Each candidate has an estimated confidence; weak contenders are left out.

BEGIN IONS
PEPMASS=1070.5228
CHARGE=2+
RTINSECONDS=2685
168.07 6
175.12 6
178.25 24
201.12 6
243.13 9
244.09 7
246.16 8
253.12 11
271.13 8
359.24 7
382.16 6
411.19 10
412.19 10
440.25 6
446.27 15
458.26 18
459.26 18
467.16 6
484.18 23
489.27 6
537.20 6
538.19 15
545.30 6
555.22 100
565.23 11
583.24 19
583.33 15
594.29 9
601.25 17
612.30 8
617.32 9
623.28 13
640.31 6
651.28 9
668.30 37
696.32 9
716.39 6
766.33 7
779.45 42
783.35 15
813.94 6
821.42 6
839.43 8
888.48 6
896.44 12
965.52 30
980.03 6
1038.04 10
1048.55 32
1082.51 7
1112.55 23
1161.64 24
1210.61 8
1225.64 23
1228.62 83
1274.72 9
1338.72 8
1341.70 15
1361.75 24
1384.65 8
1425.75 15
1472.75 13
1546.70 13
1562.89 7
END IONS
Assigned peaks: 467.16 = b(4)-NH3; 484.18 = b(4); 489.27 = y(4); 537.20 = b(5)-H2O; 538.19 = b(5)-NH3; 555.22 = b(5); 612.30 = internal PQDATV; 617.32 = y(5); 640.31 = a(6); 651.28 = b(6)-NH3; 668.30 = b(6); 716.39 = y(6); 888.48 = y(8); 1210.61 = y(11)-H2O; 1228.62 = y(11); 1341.70 = y(12); 1472.75 = y(13)
Candidates, best first:
1. [Delta:H(2)C(2)]-NDNNALMIPQDATVQVQDK (confidence 0.75)
2. another sequence or form (confidence 0.25)
Precursor neutral mass: 2139.031 Da

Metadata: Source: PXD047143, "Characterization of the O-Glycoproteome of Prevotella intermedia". Species sampled: Prevotella intermedia ATCC 25611 = DSM 20706. Conditions of this sample: strain: ATCC 25611. Enzyme used for proteolysis: trypsin. Data were collected on Orbitrap Fusion Lumos.